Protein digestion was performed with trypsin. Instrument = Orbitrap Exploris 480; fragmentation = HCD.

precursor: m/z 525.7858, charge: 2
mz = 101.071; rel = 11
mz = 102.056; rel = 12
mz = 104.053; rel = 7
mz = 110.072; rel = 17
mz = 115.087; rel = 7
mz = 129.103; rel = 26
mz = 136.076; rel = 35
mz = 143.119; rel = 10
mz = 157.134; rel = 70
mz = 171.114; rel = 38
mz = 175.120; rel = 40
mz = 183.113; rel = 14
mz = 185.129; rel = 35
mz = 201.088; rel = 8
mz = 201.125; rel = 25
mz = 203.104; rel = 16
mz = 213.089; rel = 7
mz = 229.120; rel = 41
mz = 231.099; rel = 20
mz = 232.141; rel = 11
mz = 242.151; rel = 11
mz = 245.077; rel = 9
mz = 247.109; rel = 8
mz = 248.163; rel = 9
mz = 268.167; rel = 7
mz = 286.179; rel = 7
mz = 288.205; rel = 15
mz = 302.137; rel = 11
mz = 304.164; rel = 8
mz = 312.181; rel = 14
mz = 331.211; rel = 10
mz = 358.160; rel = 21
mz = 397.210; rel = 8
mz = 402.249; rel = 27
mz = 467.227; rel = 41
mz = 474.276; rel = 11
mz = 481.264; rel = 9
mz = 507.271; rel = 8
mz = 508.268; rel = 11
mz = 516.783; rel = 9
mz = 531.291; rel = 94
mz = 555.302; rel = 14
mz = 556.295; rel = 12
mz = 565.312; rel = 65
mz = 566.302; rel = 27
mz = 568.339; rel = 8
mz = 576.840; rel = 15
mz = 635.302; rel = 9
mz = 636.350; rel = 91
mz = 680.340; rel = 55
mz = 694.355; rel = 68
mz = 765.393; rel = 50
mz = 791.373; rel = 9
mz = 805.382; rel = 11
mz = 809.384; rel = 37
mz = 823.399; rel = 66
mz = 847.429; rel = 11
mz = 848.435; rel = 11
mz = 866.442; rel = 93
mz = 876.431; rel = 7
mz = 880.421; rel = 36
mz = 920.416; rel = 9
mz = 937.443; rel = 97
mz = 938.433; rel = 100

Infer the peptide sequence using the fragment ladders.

Precursor m/z = 525.7858, charge = 2+, neutral mass = 1049.557 Da.

y ions in order from the C-terminus, measured from water plus a proton (19.018):
y1 175.120: +156.102 = R
y2 232.141: +57.021 = G
y3 331.211: +99.070 = V
y4 402.249: +71.038 = A
y5 565.312: +163.063 = Y
y6 636.350: +71.038 = A
y7 765.393: +129.043 = E
y8 866.442: +101.049 = T
From the end of the y ladder to the whole peptide (MH+): 184.12 = a mass that would fit A + L/I

b series | from N-terminus | start H+ (1.007):
b2 185.129: +184.122 = a mass that would fit A + L/I
b3 286.179: +101.050 = T

Combined: (184.122 Da)TEAYAVGR. These steps give only the mass of each gap.

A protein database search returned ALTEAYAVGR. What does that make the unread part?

Gap 184.122 -> AL (184.121)
Peptide mass: 1049.551 Da (calculated).

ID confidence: 99%
Interpreted peaks:
- 102.06: imm E
- 136.08: imm Y
- 157.13: a2
- 175.12: y1
- 185.13: b2
- 232.14: y2
- 268.17: b3-H2O
- 286.18: b3
- 302.14: internal TEA
- 331.21: y3
- 397.21: b4-H2O
- 402.25: y4
- 481.26: y9-H2O²⁺
- 516.78: prec-H2O²⁺
- 565.31: y5
- 636.35: y6
- 765.39: y7
- 848.44: y8-H2O
- 866.44: y8
Another precursor seems to contribute: LDEYGGELR [z=2] - b2 229.12, y2 288.21, b3 358.16, y5 531.29, y6 694.36, y7 823.40, y8 938.43